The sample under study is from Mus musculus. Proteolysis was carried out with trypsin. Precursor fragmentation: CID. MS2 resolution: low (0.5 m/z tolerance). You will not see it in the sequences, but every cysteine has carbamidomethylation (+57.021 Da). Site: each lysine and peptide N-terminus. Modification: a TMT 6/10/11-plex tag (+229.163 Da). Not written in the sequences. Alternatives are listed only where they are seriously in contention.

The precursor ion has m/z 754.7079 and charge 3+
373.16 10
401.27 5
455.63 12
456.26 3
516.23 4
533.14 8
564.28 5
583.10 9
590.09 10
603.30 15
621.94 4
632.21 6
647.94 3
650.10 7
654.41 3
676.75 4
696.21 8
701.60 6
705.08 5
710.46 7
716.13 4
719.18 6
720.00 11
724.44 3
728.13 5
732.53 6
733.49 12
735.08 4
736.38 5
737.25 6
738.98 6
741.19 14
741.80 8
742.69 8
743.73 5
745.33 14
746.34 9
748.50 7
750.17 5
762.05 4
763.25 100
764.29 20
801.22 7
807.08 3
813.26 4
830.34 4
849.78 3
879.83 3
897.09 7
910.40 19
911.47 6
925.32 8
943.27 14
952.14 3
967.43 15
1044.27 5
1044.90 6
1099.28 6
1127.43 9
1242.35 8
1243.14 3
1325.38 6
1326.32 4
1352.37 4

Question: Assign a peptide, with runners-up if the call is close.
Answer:
1. GDFTIPCDCGPPLSDLLR (99%)

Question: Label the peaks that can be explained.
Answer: 401.27 y3, 516.23 y4, 603.30 y5, 813.26 y7, 910.40 y8, 455.63 y8(2+), 967.43 y9, 1127.43 y10, 564.28 y10(2+), 1242.35 y11, 701.60 y12(2+), 750.17 y13(2+), 650.10 b4, 763.25 b5, 1352.37 b10, 676.75 b10(2+), 830.34 b13(2+), 741.19 y13-H2O(2+), 632.21 b4-H2O, 745.33 b5-H2O, 746.34 b5-H2O 13C, 764.29 b5 13C, 911.47 y8 13C

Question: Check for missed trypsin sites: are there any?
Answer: Count: 0.

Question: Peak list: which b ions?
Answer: b4, b5, b10 and b13.

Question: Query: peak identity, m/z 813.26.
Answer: Peak m/z 813.26 -> y7: the last 7 residues (PLSDLLR), charge 1+.